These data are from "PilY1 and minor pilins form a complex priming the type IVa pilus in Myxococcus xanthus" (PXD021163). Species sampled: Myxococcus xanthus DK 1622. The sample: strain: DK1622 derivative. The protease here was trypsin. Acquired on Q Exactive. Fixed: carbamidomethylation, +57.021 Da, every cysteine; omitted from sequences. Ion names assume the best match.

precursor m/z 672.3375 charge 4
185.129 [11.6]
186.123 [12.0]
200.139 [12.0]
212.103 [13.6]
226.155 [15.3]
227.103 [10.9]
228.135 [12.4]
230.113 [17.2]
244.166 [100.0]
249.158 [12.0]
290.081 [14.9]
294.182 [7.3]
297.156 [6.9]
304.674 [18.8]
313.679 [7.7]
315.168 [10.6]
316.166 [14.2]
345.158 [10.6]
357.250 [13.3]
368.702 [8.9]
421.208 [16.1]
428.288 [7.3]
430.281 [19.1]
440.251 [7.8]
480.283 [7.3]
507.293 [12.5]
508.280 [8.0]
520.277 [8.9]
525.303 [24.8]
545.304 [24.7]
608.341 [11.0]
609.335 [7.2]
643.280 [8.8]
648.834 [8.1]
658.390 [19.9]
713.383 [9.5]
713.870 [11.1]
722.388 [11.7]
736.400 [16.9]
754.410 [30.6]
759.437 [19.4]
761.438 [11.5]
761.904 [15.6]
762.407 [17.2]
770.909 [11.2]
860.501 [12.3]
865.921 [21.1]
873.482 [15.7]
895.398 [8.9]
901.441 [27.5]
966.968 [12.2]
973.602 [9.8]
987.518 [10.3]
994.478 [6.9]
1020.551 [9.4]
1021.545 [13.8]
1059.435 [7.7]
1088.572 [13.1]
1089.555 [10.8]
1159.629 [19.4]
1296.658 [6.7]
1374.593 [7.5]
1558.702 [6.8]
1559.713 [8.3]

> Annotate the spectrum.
{"244.166": "y2", "357.250": "y3", "428.288": "y4", "987.518": "y9", "1088.572": "y10", "1296.658": "y12", "648.834": "y12²⁺", "865.921": "y16²⁺", "901.441": "y17²⁺", "966.968": "y18²⁺", "228.135": "b2", "315.168": "b3", "525.303": "b5", "754.410": "b7", "226.155": "y2-H2O", "297.156": "b3-H2O", "507.293": "b5-H2O", "508.280": "b5-NH3", "608.341": "b6-H2O", "736.400": "b7-H2O", "200.139": "a2", "212.103": "int TQ-H2O", "227.103": "int EP", "230.113": "int TQ", "316.166": "int PFA", "440.251": "int PITQ"}

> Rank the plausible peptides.
QVSPITQMAGTFEHATGEEPFALPK
Confidence: 99%
Probable co-eluting peptide: AICEPPPEVFNTLDAALR, 3+, precursor 671.68. Ions: b2 185.129, b3 345.158, y4 430.281, y5 545.304, y6 658.390, y7 759.437, y8 873.482, y9 1020.551